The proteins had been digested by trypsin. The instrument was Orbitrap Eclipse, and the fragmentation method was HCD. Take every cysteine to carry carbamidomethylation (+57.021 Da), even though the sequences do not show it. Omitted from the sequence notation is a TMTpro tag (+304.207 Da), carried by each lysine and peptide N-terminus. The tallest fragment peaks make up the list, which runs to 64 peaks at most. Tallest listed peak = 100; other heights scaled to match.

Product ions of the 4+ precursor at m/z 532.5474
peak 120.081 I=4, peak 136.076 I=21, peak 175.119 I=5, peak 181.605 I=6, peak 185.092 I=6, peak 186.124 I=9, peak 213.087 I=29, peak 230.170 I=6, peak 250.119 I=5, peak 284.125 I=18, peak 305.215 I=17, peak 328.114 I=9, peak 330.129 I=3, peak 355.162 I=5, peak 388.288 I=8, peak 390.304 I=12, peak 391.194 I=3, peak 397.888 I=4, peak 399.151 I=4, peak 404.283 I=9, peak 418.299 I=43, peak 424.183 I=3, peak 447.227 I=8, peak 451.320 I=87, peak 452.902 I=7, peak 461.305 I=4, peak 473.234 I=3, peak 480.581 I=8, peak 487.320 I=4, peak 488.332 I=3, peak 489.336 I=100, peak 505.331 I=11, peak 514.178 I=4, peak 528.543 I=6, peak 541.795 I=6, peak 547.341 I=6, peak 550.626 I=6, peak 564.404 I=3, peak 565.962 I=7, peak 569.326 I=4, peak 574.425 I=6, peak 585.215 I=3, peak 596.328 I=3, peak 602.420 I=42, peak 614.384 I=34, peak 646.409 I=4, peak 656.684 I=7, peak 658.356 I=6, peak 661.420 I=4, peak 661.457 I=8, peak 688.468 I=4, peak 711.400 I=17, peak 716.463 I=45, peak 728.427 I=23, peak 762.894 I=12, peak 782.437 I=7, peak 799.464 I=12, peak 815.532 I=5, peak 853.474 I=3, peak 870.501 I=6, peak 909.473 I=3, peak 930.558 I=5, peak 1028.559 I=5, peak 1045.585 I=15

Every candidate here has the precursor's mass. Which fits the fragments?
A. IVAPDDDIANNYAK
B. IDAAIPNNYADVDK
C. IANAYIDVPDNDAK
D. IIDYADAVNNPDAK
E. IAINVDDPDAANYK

Answer: E
In terms of matched b and y ions, the counts are 3 for A, 2 for B, 4 for C, 3 for D and 13 for E.

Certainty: almost certain
Interpreted peaks: y1 +K = 451.320; y2 +Y = 614.384; y3 +N = 728.427; y4 +A = 799.464; y5 +A = 870.501; y7(2+) +PD = 541.795; b1 +I = 418.299; b2 +A = 489.336; b3 +I = 602.420; b4 +N = 716.463; b5 +V = 815.532; b6 +D = 930.558; b7 +D = 1045.585; y3-NH3 = 711.400; y4-NH3 = 782.437; y5-NH3 = 853.474; b7-NH3 = 1028.559; a1 = 390.304; a3 = 574.425; a4 = 688.468; DP-CO internal = 185.092; DP internal = 213.087; PDA internal = 284.125; DDP internal = 328.114; VDD internal = 330.129; PDAA internal = 355.162; DPDA internal = 399.151; imm(Y) = 136.076; tag ion = 305.215